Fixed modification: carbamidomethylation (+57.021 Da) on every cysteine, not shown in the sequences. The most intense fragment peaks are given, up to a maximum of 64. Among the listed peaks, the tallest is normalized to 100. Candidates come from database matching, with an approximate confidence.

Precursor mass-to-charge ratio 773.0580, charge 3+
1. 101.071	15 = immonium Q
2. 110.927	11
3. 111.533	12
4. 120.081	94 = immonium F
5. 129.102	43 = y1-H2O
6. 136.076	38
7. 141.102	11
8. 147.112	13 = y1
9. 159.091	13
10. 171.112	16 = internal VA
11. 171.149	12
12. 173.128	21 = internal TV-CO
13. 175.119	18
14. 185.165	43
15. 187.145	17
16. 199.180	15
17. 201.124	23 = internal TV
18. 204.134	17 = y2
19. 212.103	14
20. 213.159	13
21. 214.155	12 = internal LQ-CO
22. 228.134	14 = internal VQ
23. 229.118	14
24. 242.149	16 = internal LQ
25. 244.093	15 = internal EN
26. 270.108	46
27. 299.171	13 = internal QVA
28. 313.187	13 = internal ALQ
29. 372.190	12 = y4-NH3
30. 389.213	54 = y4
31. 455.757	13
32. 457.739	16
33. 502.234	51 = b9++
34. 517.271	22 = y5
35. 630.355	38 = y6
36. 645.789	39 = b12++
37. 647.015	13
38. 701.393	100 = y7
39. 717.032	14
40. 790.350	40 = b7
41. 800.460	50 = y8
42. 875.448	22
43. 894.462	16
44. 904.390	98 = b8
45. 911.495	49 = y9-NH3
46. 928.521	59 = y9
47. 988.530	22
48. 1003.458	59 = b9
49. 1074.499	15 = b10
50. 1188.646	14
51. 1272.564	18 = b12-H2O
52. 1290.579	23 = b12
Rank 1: HFGFTAENVADTVQVALQNAGK, probability 99%
Mods: none
Precursor mass error: +1.0 ppm
Matched intensity: 72%
Bonds covered: 13 of 21
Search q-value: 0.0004
Precursor neutral mass: 2316.152 Da
Residues whose order the peaks leave open: H1-E7, D11-T12, N19-A20

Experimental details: Enzyme: trypsin. The instrument in this experiment was Q Exactive HF.